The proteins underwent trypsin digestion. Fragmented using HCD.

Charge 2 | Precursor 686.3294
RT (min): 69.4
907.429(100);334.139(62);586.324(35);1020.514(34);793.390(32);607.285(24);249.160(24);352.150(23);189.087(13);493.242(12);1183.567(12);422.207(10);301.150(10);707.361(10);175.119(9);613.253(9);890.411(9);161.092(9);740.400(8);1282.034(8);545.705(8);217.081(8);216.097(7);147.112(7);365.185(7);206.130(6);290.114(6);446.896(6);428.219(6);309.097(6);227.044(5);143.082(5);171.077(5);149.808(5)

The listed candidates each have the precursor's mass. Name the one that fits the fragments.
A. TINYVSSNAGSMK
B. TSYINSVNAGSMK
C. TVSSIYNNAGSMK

B
In terms of matched b and y ions, the counts are 5 for A, 11 for B and 5 for C.

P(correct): 0.99
Ions assigned: 907.429 is y9, 334.139 is b3-H2O, 1020.514 is y10, 793.390 is y8, 607.285 is y6, 352.150 is b3, 189.087 is b2, 493.242 is y5, 1183.567 is y11, 422.207 is y4, 301.150 is NSV internal, 890.411 is y9-NH3, 161.092 is a2, 216.097 is AGS internal, 147.112 is y1, 365.185 is y3, 171.077 is b2-H2O